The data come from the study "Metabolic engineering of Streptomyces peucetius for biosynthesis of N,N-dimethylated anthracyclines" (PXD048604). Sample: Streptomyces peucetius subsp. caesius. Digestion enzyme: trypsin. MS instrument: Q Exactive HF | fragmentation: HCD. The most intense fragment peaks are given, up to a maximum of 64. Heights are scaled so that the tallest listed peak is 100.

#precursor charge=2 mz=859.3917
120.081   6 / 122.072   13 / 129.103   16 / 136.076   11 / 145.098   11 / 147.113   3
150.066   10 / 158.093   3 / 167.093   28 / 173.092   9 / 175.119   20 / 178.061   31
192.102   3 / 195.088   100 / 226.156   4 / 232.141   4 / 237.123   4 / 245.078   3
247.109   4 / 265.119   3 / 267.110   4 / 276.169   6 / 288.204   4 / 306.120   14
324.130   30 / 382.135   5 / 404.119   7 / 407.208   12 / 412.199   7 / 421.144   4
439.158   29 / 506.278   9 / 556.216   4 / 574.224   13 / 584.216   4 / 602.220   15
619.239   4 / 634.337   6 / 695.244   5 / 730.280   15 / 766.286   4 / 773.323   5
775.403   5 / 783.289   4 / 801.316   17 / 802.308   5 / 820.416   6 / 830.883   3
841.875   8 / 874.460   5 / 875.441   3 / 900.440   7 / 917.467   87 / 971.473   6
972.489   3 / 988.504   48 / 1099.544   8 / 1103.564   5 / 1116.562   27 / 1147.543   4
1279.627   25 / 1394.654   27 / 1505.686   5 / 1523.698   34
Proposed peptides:
1. GHEDYQAPWQVMTR: confident
Modifications: none
Calculated monoisotopic mass: 1716.7678 Da
Precursor mass error: +0.6 ppm
Matched intensity: 77%
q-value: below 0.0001
Neutral mass: 1716.769 Da
Stretches of unproven order: none
Peaks accounted for: 136.076 is immonium Y; 158.093 is y1-NH3; 167.093 is a2; 175.119 is y1; 195.088 is b2; 245.078 is internal-ED; 267.110 is internal-HE; 276.169 is y2; 306.120 is b3-H2O; 324.130 is b3; 382.135 is internal-HED; 407.208 is y3; 412.199 is internal-PWQ; 421.144 is b4-H2O; 439.158 is b4; 506.278 is y4; 574.224 is a5; 584.216 is b5-H2O; 602.220 is b5; 634.337 is y5; 730.280 is b6; 773.323 is a7; 801.316 is b7; 820.416 is y6; 830.883 is y13(2+); 900.440 is y7-NH3; 917.467 is y7; 971.473 is y8-NH3; 988.504 is y8; 1099.544 is y9-NH3; 1116.562 is y9; 1279.627 is y10; 1394.654 is y11; 1505.686 is y12-H2O; 1523.698 is y12